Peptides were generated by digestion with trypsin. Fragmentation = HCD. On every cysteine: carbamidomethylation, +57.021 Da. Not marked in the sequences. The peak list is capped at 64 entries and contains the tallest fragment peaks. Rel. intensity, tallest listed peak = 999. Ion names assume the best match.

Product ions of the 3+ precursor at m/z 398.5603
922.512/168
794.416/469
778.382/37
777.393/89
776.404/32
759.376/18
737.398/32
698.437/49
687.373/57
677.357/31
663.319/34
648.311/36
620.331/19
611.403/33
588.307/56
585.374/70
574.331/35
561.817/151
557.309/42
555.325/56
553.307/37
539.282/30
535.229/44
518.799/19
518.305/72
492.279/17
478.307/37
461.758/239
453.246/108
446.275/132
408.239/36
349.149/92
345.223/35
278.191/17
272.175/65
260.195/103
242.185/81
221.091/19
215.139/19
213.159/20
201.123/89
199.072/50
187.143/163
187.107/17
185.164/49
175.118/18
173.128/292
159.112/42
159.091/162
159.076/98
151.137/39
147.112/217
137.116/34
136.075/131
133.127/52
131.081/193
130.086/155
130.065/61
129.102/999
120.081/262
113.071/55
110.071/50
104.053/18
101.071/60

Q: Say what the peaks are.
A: 147.112 -> y1, 260.195 -> y2, 446.275 -> y3, 574.331 -> y4, 737.398 -> y5, 794.416 -> y6, 922.512 -> y7, 461.758 -> y7++, 518.305 -> y8++, 561.817 -> y9++, 159.076 -> b2, 620.331 -> b6, 129.102 -> y1-H2O, 130.086 -> y1-NH3, 242.185 -> y2-H2O, 557.309 -> y4-NH3, 777.393 -> y6-NH3, 453.246 -> y7-NH3++, 553.307 -> y9-NH3++, 131.081 -> a2, 173.128 -> int. SL-CO, 201.123 -> int. SL, 221.091 -> int. GY, 349.149 -> int. GYQ, 535.229 -> int. GYQW, 101.071 -> imm. Q, 136.075 -> imm. Y, 159.091 -> imm. W

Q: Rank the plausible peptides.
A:
- ASLKGYQWLK (prob. 98%)

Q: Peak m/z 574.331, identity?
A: The peak at m/z 574.331 is assigned to y4, which represents the last 4 residues (QWLK), charge 1+.